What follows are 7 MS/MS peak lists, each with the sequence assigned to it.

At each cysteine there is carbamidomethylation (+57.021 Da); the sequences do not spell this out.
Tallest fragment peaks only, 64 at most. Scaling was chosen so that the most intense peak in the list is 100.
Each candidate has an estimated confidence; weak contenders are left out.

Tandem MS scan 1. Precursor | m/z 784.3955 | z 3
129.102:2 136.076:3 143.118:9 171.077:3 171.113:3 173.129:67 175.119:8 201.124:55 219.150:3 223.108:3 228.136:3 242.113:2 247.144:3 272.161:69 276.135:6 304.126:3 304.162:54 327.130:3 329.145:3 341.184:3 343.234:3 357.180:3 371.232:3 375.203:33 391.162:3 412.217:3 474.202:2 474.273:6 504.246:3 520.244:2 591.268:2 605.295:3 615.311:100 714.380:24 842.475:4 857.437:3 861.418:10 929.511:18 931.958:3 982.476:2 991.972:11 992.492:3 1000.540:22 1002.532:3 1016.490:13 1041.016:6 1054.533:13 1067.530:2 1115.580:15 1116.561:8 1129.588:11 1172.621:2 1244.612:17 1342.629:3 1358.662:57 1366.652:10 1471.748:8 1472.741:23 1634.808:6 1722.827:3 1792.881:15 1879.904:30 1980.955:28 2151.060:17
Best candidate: SIAVTSASYLNEDASKVPVDER
Confidence: firm
Labelled peaks:
imm(Y) 136.076
int. AV-CO 143.118
int. AV 171.113
a2 173.129
y1 175.119
b2 201.124
int. LN 228.136
b3 272.161
y2 304.162
a4 343.234
int. LNE 357.180
b4 371.232
int. YLNE 520.244
y5 615.311
y6 714.380
y7 842.475
y15²⁺ 861.418
y8 929.511
y18-NH3²⁺ 982.476
y9 1000.540
y20-NH3²⁺ 1067.530
y10 1115.580
y11 1244.612
y12 1358.662
y13 1471.748
y14 1634.808
y16 1792.881
y17 1879.904
y18 1980.955
y20 2151.060

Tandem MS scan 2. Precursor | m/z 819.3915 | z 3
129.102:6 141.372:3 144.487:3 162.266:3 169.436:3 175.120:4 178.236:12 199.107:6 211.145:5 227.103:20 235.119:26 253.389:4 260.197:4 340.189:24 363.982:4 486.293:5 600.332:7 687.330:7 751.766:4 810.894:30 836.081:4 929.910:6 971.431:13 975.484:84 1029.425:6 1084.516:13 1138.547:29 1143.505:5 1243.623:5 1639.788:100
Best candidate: LPEIGEDSKDPHYPYDNPELK
Confidence: good
Labelled peaks:
y1-H2O 129.102
b2 211.145
y2 260.197
b3 340.189
y4 486.293
y5 600.332
y8 975.484
b10 1084.516
y9 1138.547

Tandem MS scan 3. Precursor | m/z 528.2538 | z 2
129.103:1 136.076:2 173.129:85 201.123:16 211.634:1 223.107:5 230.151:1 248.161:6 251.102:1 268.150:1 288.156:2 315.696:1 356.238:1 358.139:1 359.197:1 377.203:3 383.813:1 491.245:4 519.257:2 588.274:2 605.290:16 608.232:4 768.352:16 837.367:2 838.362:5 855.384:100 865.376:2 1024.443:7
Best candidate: SLSYNNETK
Confidence: firm
Labelled peaks:
y1-H2O 129.103
imm(Y) 136.076
a2 173.129
b2 201.123
int. SY-CO 223.107
y2-H2O 230.151
y2 248.161
int. SY 251.102
b3 288.156
y3 377.203
y4 491.245
y5 605.290
y6 768.352
y7-H2O 837.367
y7-NH3 838.362
y7 855.384

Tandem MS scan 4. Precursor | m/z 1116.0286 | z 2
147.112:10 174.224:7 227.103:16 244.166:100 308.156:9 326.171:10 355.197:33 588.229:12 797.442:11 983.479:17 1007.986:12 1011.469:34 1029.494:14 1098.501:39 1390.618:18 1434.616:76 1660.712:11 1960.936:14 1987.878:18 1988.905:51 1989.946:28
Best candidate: TDVDMDRTEVNGTPEVVEPK
Confidence: good
Labelled peaks:
y1 147.112
int. PE 227.103
y2 244.166
int. PEV 326.171
y3-H2O 355.197
y7 797.442
y18²⁺ 1007.986
b13 1434.616
b15 1660.712
b18 1987.878

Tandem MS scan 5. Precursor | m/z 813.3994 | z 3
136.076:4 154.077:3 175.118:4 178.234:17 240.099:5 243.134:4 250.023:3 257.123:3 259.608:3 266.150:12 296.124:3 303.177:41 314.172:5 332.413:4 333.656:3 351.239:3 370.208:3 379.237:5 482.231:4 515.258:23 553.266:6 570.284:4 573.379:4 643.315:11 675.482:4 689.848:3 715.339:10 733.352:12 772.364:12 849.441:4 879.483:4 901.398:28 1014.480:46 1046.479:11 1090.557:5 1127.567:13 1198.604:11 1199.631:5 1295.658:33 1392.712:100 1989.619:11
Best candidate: QQIEAYPSEPPAILEEQPDQR
Confidence: firm
Labelled peaks:
imm(Y) 136.076
y1 175.118
b2-NH3 240.099
int. IE 243.134
b2 257.123
int. PPA 266.150
y2 303.177
int. IEA 314.172
b3 370.208
int. PPAI 379.237
y4 515.258
b5-NH3 553.266
b5 570.284
y5 643.315
b6-H2O 715.339
b6 733.352
y6 772.364
y7 901.398
y8 1014.480
b9 1046.479
y9 1127.567
y10 1198.604
y11 1295.658
y12 1392.712

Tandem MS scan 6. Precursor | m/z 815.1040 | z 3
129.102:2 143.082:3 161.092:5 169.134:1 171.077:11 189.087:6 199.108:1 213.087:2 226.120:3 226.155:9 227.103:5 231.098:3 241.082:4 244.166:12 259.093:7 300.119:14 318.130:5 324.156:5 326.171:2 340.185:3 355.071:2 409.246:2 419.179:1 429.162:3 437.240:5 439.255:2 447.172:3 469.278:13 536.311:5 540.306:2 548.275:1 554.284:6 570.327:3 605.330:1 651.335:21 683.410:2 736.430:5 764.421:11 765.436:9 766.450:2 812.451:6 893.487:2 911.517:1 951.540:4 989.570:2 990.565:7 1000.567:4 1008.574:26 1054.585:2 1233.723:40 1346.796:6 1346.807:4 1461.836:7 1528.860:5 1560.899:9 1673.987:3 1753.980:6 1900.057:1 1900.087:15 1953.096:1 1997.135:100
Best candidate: STEEPPEIVDIPKPVELTPQPK
Confidence: firm
Labelled peaks:
y1-H2O 129.102
a2 161.092
b2-H2O 171.077
b2 189.087
int. TP 199.108
int. TE-H2O 213.087
int. PQ 226.120
y2-H2O 226.155
int. EP 227.103
int. TE 231.098
int. EE-H2O 241.082
y2 244.166
int. EE 259.093
b3-H2O 300.119
b3 318.130
int. EPP 324.156
int. DIP 326.171
int. PEI 340.185
a4 419.179
b4-H2O 429.162
int. PPEI 437.240
int. PEIV 439.255
b4 447.172
y4 469.278
int. PPEIV 536.311
int. PVELT 540.306
int. PEIVD 554.284
y5 570.327
int. PPEIVD 651.335
y6 683.410
y7 812.451
y8 911.517
y9-H2O 990.565
y9 1008.574
y19-H2O²⁺ 1054.585
y11 1233.723
y12 1346.807
y13 1461.836
y14 1560.899
y15 1673.987
y17 1900.087
y18 1997.135

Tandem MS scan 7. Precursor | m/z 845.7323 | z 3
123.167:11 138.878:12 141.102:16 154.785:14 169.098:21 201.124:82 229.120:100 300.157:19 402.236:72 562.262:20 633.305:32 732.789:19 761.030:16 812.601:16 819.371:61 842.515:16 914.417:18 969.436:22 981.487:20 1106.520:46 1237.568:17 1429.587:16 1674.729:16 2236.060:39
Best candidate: VEAPAIQYTSTHMSTVADACPTGK
Confidence: good
Labelled peaks:
int. AP-CO 141.102
int. AP 169.098
a2 201.124
b2 229.120
b3 300.157
y4 402.236
y5 562.262
y6 633.305
y8 819.371
y18-NH3²⁺ 969.436
y11 1106.520
y12 1237.568
y21 2236.060

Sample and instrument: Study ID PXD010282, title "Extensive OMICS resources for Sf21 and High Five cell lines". Species in the dataset: Spodoptera frugiperda and Trichoplusia ni. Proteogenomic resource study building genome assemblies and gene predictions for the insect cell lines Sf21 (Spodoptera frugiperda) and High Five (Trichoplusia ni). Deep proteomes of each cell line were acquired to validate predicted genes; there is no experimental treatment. enzyme=trypsin. These are deconvoluted peaks, so an ion of higher charge, the precursor included, can appear at its 1+ m/z.